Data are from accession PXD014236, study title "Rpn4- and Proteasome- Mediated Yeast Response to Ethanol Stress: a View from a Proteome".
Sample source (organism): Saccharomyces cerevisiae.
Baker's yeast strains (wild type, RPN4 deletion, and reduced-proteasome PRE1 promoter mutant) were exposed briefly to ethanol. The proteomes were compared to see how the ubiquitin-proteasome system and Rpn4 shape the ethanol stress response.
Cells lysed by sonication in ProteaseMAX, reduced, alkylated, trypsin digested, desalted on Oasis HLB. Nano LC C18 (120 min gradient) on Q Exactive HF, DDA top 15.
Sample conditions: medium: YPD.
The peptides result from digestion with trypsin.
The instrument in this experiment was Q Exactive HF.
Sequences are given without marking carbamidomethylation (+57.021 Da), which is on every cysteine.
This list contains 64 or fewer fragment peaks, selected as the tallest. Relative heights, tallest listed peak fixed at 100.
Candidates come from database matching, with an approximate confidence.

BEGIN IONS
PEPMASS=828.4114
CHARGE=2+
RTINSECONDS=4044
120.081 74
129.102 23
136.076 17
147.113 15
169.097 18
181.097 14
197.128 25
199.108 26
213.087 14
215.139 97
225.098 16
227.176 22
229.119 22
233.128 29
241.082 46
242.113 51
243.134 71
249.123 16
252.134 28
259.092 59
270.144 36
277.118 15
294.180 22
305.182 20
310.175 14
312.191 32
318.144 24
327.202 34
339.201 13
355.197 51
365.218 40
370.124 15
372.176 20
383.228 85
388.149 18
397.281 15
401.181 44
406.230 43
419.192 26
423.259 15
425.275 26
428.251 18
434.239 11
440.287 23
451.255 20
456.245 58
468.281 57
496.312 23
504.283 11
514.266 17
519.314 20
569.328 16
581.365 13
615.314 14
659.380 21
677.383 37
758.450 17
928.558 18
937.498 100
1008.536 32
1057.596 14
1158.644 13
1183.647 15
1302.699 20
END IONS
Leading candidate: LEEEFAPYGTITSAK (99%)
Modified residues: none; Elemental formula: C75H114N16O26; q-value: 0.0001; Species: Saccharomyces cerevisiae; Neutral mass: 1654.808 Da; Order not fixed by the main ion series: L1-E2, E4-F5, P7-Y8, G9-T10, S13-A14
Annotation:
120.081 Imm-F
129.102 y1-H2O
136.076 Imm-Y
147.113 y1
215.139 a2
243.134 b2
305.182 y3
318.144 internal PYG
372.176 b3
406.230 y4
419.192 internal PYGT
519.314 y5
677.383 y7
937.498 y9
1008.536 y10